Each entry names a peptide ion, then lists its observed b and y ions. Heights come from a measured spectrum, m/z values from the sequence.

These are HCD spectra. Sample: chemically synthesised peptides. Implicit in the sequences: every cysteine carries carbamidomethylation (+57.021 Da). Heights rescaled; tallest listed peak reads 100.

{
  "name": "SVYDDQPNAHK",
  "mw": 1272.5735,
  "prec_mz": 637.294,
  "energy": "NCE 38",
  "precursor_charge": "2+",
  "mz": [147.113,187.108,284.172,355.209,469.252,566.305,694.363,809.390,924.417,1087.480],
  "relInt": [14,40,43,20,10,100,8,30,40,45],
  "ion": ["y1+","b2+","y2+","y3+","y4+","y5+","y6+","y7+","y8+","y9+"]
}

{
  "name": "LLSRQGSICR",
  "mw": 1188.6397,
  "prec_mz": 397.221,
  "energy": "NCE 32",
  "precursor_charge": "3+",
  "mz": [175.119,227.175,335.150,438.727,448.234,482.243,535.266,538.785,592.287,720.346,742.421],
  "relInt": [9,3,4,3,3,100,3,74,8,10,2],
  "ion": ["y1+","b2+","y2+","y7++","y3+","y8++","y4+","y9++","y5+","y6+","b7+"]
}

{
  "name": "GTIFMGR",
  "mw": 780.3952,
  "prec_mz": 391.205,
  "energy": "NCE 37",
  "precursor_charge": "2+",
  "mz": [159.076,175.119,232.140,363.181,510.249,623.333],
  "relInt": [9,47,16,45,100,22],
  "ion": ["b2+","y1+","y2+","y3+","y4+","y5+"]
}

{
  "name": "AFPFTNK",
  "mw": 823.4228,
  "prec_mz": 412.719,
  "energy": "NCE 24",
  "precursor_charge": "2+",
  "mz": [147.113,219.113,261.156,303.666,362.203,377.200,509.272,606.325],
  "relInt": [1,16,3,100,9,2,8,75],
  "ion": ["y1+","b2+","y2+","y5++","y3+","y6++","y4+","y5+"]
}

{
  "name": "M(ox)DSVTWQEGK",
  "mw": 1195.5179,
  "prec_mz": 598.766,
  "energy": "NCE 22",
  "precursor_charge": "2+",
  "mz": [147.113,204.134,263.070,333.177,350.102,374.685,449.170,461.235,550.218,647.315,736.297,748.362,847.431,864.356,934.463,993.398,1049.490],
  "relInt": [4,22,62,21,23,2,18,26,16,39,5,100,36,6,50,10,17],
  "ion": ["y1+","y2+","b2+","y3+","b3+","y6++","b4+","y4+","b5+","y5+","b6+","y6+","y7+","b7+","y8+","b8+","y9+"]
}

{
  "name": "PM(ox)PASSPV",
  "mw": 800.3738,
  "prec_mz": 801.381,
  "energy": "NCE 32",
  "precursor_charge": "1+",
  "mz": [215.139,245.095,302.171,342.148,389.203,413.185,500.217,557.293,587.249,684.302,704.328],
  "relInt": [28,87,9,3,3,35,15,100,25,2,3],
  "ion": ["y2+","b2+","y3+","b3+","y4+","b4+","b5+","y6+","b6+","b7+","y7+"]
}

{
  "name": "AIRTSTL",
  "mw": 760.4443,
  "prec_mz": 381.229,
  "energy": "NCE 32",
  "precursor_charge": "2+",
  "mz": [132.102,185.128,233.150,341.230,442.277,529.309,577.330,630.357,690.414],
  "relInt": [100,9,20,36,20,59,81,69,14],
  "ion": ["y1+","b2+","y2+","b3+","b4+","b5+","y5+","b6+","y6+"]
}

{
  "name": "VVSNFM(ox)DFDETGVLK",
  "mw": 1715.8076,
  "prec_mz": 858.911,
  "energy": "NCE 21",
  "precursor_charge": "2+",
  "mz": [147.113,199.144,260.197,286.176,359.265,400.219,416.287,517.334,547.287,585.771,646.377,659.305,694.323,716.327,759.843,761.404,809.377,908.472,956.418,1023.499,1071.445,1170.535,1200.488,1301.535,1317.603,1358.557,1431.646,1457.625,1518.678,1570.709],
  "relInt": [7,19,16,7,2,5,9,8,9,2,6,11,6,12,100,11,12,11,2,19,3,24,2,3,13,1,6,5,20,3],
  "ion": ["y1+","b2+","y2+","b3+","y3+","b4+","y4+","y5+","b5+","y10++","y6+","y11++","b6+","y12++","y13++","y7+","y14++","y8+","b8+","y9+","b9+","y10+","b10+","b11+","y11+","b12+","y12+","b13+","y13+","b14+"]
}

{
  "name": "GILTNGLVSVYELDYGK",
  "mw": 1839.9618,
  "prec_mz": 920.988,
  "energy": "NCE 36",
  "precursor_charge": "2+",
  "mz": [147.113,171.113,204.134,284.197,367.198,385.245,482.225,499.287,556.309,595.309,724.351,887.415,986.483,1073.515,1172.583,1285.667,1342.689],
  "relInt": [21,66,63,28,100,10,63,7,6,67,40,55,15,58,32,5,6],
  "ion": ["y1+","b2+","y2+","b3+","y3+","b4+","y4+","b5+","b6+","y5+","y6+","y7+","y8+","y9+","y10+","y11+","y12+"]
}